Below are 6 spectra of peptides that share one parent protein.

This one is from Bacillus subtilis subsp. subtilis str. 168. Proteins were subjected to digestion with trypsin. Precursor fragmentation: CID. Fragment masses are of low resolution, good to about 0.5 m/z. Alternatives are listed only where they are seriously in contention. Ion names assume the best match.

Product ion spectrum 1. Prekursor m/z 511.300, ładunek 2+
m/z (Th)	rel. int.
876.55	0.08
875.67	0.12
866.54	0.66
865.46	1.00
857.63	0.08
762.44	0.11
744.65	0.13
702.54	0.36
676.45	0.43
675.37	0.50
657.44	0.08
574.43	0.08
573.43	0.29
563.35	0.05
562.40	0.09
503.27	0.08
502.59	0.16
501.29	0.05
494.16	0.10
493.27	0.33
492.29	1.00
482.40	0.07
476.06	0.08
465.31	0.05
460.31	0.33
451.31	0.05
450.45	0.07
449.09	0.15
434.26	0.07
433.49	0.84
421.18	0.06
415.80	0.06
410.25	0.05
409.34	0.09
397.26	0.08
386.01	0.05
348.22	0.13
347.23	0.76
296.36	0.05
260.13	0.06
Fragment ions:
y2 +LK 260.13
y3 +S 347.23
y4 +L 460.31
y5 +L 573.43
y6 +E 702.54
y7 +Y 865.46
y7++ 433.49
b4 449.09
b5 +L 562.40
b6 +L 675.37
b7 +S 762.44
b6-H2O 657.44
b8-H2O 857.63
a4 421.18
precursor-H2O++ 502.59
y5 iso1 574.43
y7 iso1 866.54
Best candidate: GVYELLSLK
Confidence: 0.99

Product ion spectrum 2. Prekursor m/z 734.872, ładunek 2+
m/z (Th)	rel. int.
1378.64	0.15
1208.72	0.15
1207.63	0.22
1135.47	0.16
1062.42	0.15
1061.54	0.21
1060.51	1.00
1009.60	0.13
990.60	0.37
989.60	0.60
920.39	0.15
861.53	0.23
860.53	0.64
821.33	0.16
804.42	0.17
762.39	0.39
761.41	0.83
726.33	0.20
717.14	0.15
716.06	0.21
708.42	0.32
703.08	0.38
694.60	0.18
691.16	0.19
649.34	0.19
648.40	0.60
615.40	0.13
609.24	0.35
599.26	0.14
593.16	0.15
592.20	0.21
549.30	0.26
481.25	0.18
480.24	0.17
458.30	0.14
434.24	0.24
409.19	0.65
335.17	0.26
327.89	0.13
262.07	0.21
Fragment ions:
y3 +STK 335.17
y4 +V 434.24
y5 +D 549.30
y6 +V 648.40
y7 +I 761.41
y8 +V 860.53
y9 +E 989.60
y10 +A 1060.51
y11 +F 1207.63
b2 +M(+15.99)N 262.07
b3 +F 409.19
b4 +A 480.24
b5 +E 609.24
b6 +V 708.42
b7 +I 821.33
b8 +V 920.39
b5-NH3 592.20
b7-NH3 804.42
y6 iso1 649.34
y7 iso1 762.39
y8 iso1 861.53
y9 iso1 990.60
y10 iso1 1061.54
y11 iso1 1208.72
Best candidate: M(+15.99)NFAEVIVDVSTK
Confidence: 0.99

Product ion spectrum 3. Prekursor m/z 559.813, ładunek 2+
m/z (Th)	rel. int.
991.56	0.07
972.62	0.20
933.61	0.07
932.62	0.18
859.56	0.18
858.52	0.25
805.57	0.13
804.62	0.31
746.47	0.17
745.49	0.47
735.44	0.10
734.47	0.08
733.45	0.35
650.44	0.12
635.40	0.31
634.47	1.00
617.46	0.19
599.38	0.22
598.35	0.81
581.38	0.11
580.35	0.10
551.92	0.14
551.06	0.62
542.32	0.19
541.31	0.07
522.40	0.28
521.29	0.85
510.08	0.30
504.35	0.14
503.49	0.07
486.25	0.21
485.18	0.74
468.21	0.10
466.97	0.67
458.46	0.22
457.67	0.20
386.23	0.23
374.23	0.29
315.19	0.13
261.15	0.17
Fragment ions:
y2 +NK 261.15
y3 +L 374.23
y4 +F 521.29
y5 +L 634.47
y6 +V 733.45
y7 +A 804.62
y8 +Q 932.62
y8++ 466.97
b3 +GEQ 315.19
b4 +A 386.23
b5 +V 485.18
b6 +L 598.35
b7 +F 745.49
b8 +L 858.52
b9 +N 972.62
y4-H2O 503.49
y4-NH3 504.35
y5-NH3 617.46
b6-H2O 580.35
b6-NH3 581.38
precursor-H2O++ 551.06
b5 iso1 486.25
y4 iso1 522.40
b6 iso1 599.38
y5 iso1 635.40
y6 iso1 734.47
b7 iso1 746.47
y7 iso1 805.57
b8 iso1 859.56
y8 iso1 933.61
Best candidate: GEQAVLFLNK
Confidence: 0.99

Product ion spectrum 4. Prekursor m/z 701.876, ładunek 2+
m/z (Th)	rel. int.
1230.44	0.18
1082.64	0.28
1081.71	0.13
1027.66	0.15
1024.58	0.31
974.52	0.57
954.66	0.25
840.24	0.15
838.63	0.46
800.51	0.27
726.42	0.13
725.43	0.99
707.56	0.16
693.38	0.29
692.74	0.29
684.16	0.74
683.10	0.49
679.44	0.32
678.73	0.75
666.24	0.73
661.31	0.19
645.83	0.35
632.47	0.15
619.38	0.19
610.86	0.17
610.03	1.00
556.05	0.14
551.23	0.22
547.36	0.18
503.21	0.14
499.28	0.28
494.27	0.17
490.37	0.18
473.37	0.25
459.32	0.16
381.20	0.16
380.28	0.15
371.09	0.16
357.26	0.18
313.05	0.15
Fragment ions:
y6 725.43
y7 +L 838.63
y9 +AD 1024.58
y10 +G 1081.71
y11++ +H 610.03
y12++ +A 645.83
b6-H2O 547.36
b11-NH3 1082.64
y6 iso1 726.42
Best candidate: IAHGADLPPQVER
Confidence: 0.99

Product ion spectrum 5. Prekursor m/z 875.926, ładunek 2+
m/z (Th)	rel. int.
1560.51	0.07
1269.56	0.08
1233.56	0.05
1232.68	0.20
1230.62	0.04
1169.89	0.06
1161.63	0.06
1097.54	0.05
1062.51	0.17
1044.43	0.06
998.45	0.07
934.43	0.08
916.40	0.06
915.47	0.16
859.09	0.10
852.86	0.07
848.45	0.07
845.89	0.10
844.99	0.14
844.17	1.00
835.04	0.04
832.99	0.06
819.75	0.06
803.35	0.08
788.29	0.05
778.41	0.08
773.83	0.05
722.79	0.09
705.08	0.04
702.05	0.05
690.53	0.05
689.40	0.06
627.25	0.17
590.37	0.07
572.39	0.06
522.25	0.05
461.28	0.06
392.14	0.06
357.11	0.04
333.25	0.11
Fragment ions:
y3 +GEK 333.25
y8 778.41
y9 +H 915.47
y10 +M(+15.99) 1062.51
y11 +V 1161.63
y12 +A 1232.68
b6 590.37
b7 +V 689.40
b12 1230.62
b16++ 803.35
b6-H2O 572.39
a4 392.14
y9 iso1 916.40
y12 iso1 1233.56
Best candidate: FGSQVAVM(+15.99)HSGLSTGEK
Confidence: 0.99

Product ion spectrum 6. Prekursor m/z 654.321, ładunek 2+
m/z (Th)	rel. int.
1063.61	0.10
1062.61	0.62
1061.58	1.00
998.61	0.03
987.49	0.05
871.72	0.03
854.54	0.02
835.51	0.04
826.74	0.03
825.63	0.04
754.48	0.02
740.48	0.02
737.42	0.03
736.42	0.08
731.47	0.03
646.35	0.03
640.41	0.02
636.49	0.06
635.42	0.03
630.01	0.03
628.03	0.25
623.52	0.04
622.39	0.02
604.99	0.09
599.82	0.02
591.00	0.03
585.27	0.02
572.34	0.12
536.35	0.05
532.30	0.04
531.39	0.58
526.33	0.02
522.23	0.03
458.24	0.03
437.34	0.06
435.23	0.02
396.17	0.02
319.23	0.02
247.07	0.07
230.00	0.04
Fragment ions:
y3 +DM(+15.99)R 437.34
y4 +V 536.35
y6 +SL 736.42
y7 +V 835.51
y9 +PE 1061.58
y9++ 531.39
y10++ +M(+15.99) 604.99
b2 +VM(+15.99) 247.07
b5 +PEV 572.34
b7-H2O 754.48
y6 iso1 737.42
y9 iso1 1062.61
Best candidate: VM(+15.99)PEVSLVDM(+15.99)R
Confidence: 0.99

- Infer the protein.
  Replication restart protein PriA (priA, P94461).

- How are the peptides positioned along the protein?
  MNFAEVIVDVSTK (1-13), IAHGADLPPQVER (118-130), FGSQVAVMHSGLSTGEK (340-356), GVYELLSLK (441-449), VMPEVSLVDMR (456-466), GEQAVLFLNK (492-501).

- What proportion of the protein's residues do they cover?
  Together they cover 73 out of 805 residues (9%).